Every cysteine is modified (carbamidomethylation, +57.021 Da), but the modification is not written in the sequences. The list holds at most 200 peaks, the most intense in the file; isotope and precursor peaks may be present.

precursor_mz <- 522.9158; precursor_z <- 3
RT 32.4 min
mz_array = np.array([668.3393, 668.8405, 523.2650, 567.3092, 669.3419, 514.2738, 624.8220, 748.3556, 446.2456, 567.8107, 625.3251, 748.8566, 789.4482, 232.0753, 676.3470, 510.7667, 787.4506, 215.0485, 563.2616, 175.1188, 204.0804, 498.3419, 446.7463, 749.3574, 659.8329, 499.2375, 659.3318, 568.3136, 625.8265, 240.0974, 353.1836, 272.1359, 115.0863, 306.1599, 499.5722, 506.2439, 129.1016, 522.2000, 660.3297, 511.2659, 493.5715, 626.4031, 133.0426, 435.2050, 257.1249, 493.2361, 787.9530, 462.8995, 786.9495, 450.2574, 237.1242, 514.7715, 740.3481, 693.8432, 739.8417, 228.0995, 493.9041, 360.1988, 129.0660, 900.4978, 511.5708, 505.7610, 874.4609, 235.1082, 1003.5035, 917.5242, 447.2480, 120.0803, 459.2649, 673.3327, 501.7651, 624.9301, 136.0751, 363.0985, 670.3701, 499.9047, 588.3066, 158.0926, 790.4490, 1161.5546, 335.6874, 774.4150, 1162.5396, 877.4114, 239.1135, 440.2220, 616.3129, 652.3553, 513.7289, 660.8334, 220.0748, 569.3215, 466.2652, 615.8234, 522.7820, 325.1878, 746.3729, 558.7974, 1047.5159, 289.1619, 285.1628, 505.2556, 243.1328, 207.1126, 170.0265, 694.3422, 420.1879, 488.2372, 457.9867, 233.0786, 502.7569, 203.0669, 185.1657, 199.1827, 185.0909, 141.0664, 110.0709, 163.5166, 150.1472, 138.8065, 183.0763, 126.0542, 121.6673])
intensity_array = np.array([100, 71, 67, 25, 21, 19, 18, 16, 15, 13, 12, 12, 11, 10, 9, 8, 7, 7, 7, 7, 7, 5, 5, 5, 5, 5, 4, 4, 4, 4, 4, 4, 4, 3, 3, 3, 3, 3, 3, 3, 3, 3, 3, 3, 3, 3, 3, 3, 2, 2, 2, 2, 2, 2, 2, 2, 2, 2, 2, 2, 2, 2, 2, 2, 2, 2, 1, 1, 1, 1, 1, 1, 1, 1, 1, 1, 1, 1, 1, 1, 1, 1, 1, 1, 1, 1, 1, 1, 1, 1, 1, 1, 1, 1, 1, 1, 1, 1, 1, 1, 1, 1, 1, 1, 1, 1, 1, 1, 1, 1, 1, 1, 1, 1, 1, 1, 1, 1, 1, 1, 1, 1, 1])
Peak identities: 120.0803: Imm-F, 133.0426: Imm-C(cam), 158.0926: y1-NH3, 175.1188: y1, 203.0669: internal SD, 204.0804: a2, 232.0753: b2, 233.0786: b2 M+1, 243.1328: internal LE, 272.1359: y2-NH3, 289.1619: y2, 360.1988: y3, 363.0985: internal CSD, 446.2456: y7++, 446.7463: y7++ M+1, 447.2480: y7++ M+2, 459.2649: y4, 499.2375: y12+++, 499.5722: y12+++ M+1, 499.9047: y12+++ M+2, 501.7651: y8-H2O++, 510.7667: y8++, 511.2659: y8++ M+1, 558.7974: y9-NH3++, 567.3092: y9++, 567.8107: y9++ M+1, 568.3136: y9++ M+2, 588.3066: y5, 615.8234: y10-H2O++, 616.3129: y10-NH3++, 624.8220: y10++, 625.3251: y10++ M+1, 625.8265: y10++ M+2, 659.3318: y11-H2O++, 659.8329: y11-NH3++, 660.3297: y11-NH3++ M+1, 660.8334: y11-NH3++ M+2, 668.3393: y11++, 668.8405: y11++ M+1, 669.3419: y11++ M+2, 739.8417: y12-NH3++, 740.3481: y12-NH3++ M+1, 748.3556: y12++, 748.8566: y12++ M+1, 749.3574: y12++ M+2, 874.4609: y7-NH3, 1003.5035: y8-NH3
Sequence: ACSDLEFREVANR
Confidence in the match: high, 99%
Other candidates: none in contention
Modified residues: only the fixed ones
Mass error: -0.0 ppm
Bond coverage: 11 of 12
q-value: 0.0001
Measured neutral mass: 1565.726 Da

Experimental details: Sample source (organism): Homo sapiens. Sample details: strain: HAP1; material: cells; genotype: ADO knockout, transfected with JUNB-FLAG plasmid; health: chronic myelogenous leukemia derived cell line; treatment: non-targeting control siRNA; dose: 25 nM siRNA; medium: IMDM; extract: JUNB-FLAG immunoprecipitation (Flag-Trap), Arg-C digest. The instrument in this experiment was Orbitrap Eclipse; ions were fragmented by HCD.